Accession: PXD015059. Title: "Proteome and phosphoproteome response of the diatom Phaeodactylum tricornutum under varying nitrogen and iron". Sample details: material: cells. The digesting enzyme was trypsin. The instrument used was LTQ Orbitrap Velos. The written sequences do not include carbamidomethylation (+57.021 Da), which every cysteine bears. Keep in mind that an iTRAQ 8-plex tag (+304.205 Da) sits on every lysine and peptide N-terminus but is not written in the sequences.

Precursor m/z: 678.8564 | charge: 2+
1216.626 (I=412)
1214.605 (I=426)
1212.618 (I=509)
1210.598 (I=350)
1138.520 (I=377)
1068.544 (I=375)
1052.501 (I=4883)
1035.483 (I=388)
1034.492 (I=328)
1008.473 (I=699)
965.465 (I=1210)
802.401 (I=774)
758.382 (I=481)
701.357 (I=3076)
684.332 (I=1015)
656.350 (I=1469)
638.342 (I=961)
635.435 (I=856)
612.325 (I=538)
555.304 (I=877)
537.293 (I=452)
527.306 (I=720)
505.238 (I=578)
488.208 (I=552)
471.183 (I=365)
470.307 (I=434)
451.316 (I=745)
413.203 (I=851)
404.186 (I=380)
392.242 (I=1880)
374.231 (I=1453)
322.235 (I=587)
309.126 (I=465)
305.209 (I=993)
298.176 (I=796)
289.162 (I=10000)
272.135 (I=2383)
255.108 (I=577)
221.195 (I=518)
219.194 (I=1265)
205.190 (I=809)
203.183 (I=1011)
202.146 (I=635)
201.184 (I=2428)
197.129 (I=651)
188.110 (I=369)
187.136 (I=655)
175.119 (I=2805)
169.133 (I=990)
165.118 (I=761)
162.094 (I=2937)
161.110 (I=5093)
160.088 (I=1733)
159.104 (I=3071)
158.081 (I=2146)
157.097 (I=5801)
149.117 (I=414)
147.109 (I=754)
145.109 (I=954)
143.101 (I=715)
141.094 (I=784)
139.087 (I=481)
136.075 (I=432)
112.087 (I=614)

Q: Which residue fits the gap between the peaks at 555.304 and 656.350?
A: The separation is 101.046, consistent with threonine (T) at residue mass 101.048.

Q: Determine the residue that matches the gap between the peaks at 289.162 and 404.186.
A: Measured gap 115.024 versus residue mass 115.027: a match to aspartate (D).

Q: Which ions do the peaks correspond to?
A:
112.087: imm. R-NH3
136.075: imm. Y
175.119: y1
272.135: y2-NH3
289.162: y2
298.176: int TPV
305.209: intact tag
392.242: b1
404.186: y3
413.203: int PVTD
488.208: y4-NH3
505.238: y4
527.306: a2
537.293: b2-H2O
555.304: b2
638.342: b3-H2O
656.350: b3
684.332: y6-NH3
701.357: y6
802.401: y7
965.465: y8
1068.544: b7

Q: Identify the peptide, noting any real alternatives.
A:
#1 SYTPVTDNR	99%

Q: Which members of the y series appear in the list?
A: y1, y2, y3, y4, y6, y7 and y8.

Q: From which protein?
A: FAD-binding FR-type domain-containing protein (PTTT1_LOCUS34987, A0A8J9SAR5), residues 55 to 63.

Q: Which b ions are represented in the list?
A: b1, b2, b3 and b7.

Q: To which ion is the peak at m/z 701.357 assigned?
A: m/z 701.357 is assigned as y6, that is, the last 6 residues (PVTDNR), charge 1+.